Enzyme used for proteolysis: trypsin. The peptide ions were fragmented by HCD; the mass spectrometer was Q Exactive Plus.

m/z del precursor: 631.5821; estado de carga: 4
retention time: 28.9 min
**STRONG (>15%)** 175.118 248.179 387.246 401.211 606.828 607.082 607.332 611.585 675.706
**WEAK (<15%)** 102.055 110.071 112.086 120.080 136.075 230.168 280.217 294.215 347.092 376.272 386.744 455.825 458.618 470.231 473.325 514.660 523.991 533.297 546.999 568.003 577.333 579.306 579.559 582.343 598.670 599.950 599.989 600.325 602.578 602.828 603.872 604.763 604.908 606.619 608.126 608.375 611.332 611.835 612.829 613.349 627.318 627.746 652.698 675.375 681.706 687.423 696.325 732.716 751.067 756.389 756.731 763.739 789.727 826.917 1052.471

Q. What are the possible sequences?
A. [TMT6plex]-K[TMT6plex]ADWGK[TMT6plex]PVC[Carbamidomethyl]PES[Phospho]PER
Probability: 99%

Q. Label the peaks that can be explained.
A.
102.06	imm(E)
112.09	imm(R-NH3)
175.12	y_1
230.17	tag ion
294.22	b_1++
387.25	b_3++
401.21	y_3
458.62	b_6+++
470.23	y_4-H3PO4
523.99	b_8+++
577.33	b_9+++
607.08	precursor-H3PO4++++
607.33	precursor-H3PO4++++ M+1
627.32	precursor-NH3++++
652.70	b_11+++
687.42	b_6++
696.33	y_6-H3PO4
826.92	y_12-H3PO4++
1052.47	y_9-H3PO4

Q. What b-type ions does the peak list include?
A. b1, b3, b6, b8, b9 and b11.

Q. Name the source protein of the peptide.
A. BRCA1-A complex subunit RAP80 (uimc1, A0A8M1RMY1), residues 528 to 542.

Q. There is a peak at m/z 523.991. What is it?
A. m/z 523.991 represents b_8+++, namely the first 8 residues (KADWGKPV), charge 3+.